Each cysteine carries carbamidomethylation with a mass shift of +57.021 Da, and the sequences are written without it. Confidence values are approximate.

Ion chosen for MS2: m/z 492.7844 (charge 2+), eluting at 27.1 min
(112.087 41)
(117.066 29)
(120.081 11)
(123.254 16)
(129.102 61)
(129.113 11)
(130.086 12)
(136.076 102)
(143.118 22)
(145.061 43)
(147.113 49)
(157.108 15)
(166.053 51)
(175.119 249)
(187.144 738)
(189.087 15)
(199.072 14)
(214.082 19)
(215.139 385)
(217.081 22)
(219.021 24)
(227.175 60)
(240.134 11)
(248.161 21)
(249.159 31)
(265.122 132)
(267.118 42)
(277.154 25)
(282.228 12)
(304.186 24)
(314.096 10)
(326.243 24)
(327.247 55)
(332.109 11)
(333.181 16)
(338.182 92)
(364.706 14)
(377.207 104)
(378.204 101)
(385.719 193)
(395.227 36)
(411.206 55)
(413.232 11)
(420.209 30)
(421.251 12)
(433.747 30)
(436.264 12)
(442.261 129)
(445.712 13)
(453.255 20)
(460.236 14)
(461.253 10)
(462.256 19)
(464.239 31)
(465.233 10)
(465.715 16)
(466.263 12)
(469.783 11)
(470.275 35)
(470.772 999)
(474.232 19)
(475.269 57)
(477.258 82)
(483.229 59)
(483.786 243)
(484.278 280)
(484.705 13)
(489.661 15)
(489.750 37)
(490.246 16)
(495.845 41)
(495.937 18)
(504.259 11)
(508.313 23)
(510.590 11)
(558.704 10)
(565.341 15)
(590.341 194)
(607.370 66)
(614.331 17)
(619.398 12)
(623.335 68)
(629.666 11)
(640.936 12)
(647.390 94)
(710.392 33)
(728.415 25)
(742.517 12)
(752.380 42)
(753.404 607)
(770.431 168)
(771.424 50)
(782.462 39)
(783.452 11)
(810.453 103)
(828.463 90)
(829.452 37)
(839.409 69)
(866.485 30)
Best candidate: TLYLRYR
Certainty: 90%
Modifications: none; Formula: C46H73N13O11; Monoisotopic mass: 983.5553 Da; Observed mass: 983.554 Da; Order taken from the database: L4-R5
What each peak is: {"imm. R-NH3": 112.087, "imm. R": 129.113, "imm. Y": 136.076, "y1-H2O": 157.108, "y1": 175.119, "a2": 187.144, "b2": 215.139, "internal-LY-CO": 249.159, "internal-LY": 277.154, "y4^2+": 304.186, "y2": 338.182, "y5-NH3^2+": 377.207, "b3": 378.204, "y5^2+": 385.719, "y6-NH3^2+": 433.747, "y6^2+": 442.261, "y3-NH3": 477.258, "parent-H2O^2+": 483.786, "parent-NH3^2+": 484.278, "y4-NH3": 590.341, "y4": 607.370, "b5": 647.390, "y5-NH3": 753.404, "y5": 770.431, "b6": 810.453, "y6-NH3": 866.485}

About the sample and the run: Experimental condition: run type: standard. These are HCD spectra. No biological sample was used; the peptides were synthesised.